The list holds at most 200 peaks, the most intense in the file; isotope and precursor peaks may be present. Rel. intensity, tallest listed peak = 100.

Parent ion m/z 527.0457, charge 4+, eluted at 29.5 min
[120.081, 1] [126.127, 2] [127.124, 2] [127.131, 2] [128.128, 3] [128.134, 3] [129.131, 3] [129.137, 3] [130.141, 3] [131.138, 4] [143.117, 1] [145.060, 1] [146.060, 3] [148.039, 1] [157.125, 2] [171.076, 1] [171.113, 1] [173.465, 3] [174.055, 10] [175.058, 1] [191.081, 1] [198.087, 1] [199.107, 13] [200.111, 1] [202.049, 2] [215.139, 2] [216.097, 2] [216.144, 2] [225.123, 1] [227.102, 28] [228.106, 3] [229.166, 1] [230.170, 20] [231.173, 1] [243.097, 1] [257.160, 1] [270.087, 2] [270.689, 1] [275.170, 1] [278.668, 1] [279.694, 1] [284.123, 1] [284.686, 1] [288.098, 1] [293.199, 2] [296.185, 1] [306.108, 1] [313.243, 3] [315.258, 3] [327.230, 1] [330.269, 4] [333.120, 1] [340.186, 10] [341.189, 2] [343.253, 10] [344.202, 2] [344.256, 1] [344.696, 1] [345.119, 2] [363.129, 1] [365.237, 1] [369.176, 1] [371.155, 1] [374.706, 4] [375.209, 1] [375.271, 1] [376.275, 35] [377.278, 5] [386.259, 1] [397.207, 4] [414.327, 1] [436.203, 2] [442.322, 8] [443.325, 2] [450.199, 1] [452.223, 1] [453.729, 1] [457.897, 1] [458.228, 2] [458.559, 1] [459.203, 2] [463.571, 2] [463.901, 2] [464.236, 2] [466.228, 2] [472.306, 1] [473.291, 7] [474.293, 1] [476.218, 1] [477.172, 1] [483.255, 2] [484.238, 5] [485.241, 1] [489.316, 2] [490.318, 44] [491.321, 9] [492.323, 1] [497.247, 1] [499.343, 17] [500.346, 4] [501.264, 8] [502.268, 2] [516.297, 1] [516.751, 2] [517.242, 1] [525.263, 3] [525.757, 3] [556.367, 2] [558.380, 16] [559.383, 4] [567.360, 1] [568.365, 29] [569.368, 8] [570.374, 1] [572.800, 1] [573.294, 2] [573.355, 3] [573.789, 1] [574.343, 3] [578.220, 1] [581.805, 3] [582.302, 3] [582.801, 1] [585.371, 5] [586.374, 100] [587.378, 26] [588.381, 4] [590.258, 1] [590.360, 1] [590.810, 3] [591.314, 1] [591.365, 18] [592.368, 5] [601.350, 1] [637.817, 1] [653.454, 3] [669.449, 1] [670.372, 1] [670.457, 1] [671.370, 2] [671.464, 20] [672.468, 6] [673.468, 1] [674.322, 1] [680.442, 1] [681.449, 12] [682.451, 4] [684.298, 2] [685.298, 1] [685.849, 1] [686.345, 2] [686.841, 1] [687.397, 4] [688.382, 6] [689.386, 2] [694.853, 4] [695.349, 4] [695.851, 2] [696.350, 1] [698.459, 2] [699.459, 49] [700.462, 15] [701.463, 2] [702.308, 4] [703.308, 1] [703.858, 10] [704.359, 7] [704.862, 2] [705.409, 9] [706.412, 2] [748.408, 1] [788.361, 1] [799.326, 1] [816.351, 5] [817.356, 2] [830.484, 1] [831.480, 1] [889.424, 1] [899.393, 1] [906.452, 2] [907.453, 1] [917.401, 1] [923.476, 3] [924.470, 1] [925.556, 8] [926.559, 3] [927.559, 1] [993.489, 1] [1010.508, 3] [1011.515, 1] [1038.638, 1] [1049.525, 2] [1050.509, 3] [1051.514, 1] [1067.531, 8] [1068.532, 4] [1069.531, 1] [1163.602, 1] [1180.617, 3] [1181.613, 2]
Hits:
1. [TMT6plex]-LVGSIPELGSW[Dioxidation]NTNK[TMT6plex] | 90%
Elemental formula: C88[13C]8H155N21[15N]2O29 | Explained intensity: 82% | Protein's organism: Chaetomium thermophilum
Identified fragments: 126.127: reporter | 127.124: reporter | 127.131: reporter | 128.128: reporter | 128.134: reporter | 129.131: reporter | 129.137: reporter | 130.141: reporter | 131.138: reporter | 143.117: int LG-28 | 145.060: int GS | 171.113: int LG | 198.087: int NT-18 | 199.107: int PE-28 | 200.111: int PE-28+i | 216.097: int NT | 227.102: int PE | 228.106: int PE+i | 230.170: intact tag | 231.173: intact tag+i | 288.098: int SW[Dioxidation]-18 | 296.185: y3(2+) | 306.108: int SW[Dioxidation] | 315.258: a1 | 333.120: int W[Dioxidation]N | 340.186: int IPE | 341.189: int IPE+i | 343.253: b1 | 344.202: y4-18(2+) | 344.256: b1+i | 344.696: y4-17(2+) | 345.119: int GSW[Dioxidation]-18 | 363.129: int GSW[Dioxidation] | 376.275: y1 | 377.278: y1+i | 397.207: int PELG | 414.327: a2 | 442.322: b2 | 443.325: b2+i | 453.729: y5-17(2+) | 472.306: y2-18 | 473.291: y2-17 | 474.293: y2-17+i | 477.172: int GSW[Dioxidation]N | 484.238: int PELGS | 485.241: int PELGS+i | 490.318: y2 | 491.321: y2+i | 492.323: y2+2i | 497.247: y6-17(2+) | 499.343: b3 | 500.346: b3+i | 525.263: y7-18(2+) | 558.380: a4 | 559.383: a4+i | 568.365: b4-18 | 569.368: b4-18+i | 570.374: b4-18+2i | 573.355: y3-18 | 574.343: y3-17 | 581.805: y8-18(2+) | 582.302: y8-17(2+) | 582.801: y8-17(2+)+i | 586.374: b4 | 587.378: b4+i | 588.381: b4+2i | 590.810: y8(2+) | 591.314: y8(2+)+i | 591.365: y3 | 592.368: y3+i | 671.464: a5 | 672.468: a5+i | 673.468: a5+2i | 681.449: b5-18 | 682.451: b5-18+i | 687.397: y4-18 | 688.382: y4-17 | 689.386: y4-17+i | 694.853: y10-18(2+) | 695.349: y10-17(2+) | 695.851: y10-17(2+)+i | 696.350: y10-17(2+)+2i | 699.459: b5 | 700.462: b5+i | 701.463: b5+2i | 702.308: int PELGSW[Dioxidation] | 703.308: int PELGSW[Dioxidation]+i | 703.858: y10(2+) | 704.359: y10(2+)+i | 704.862: y10(2+)+2i | 705.409: y4 | 706.412: y4+i | 906.452: y5-17 | 907.453: y5-17+i | 923.476: y5 | 925.556: b7 | 926.559: b7+i | 927.559: b7+2i | 993.489: y6-17 | 1010.508: y6 | 1011.515: y6+i | 1038.638: b8 | 1049.525: y7-18 | 1050.509: y7-17 | 1051.514: y7-17+i | 1067.531: y7 | 1068.532: y7+i | 1069.531: y7+2i | 1180.617: y8 | 1181.613: y8+i

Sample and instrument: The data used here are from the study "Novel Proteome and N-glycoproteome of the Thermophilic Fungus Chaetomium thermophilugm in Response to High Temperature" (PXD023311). The sample analysed here came from Thermochaetoides thermophila. Recorded for this sample: strain: CGMCC 3.17990; material: mycelium; medium: CCM medium; time: 3 days growth; temperature: 30, 50 and 55 °C mixed in one TMT set; fraction: 1. The proteins underwent trypsin digestion. Instrument used: Q Exactive Plus. Fragmentation used: HCD.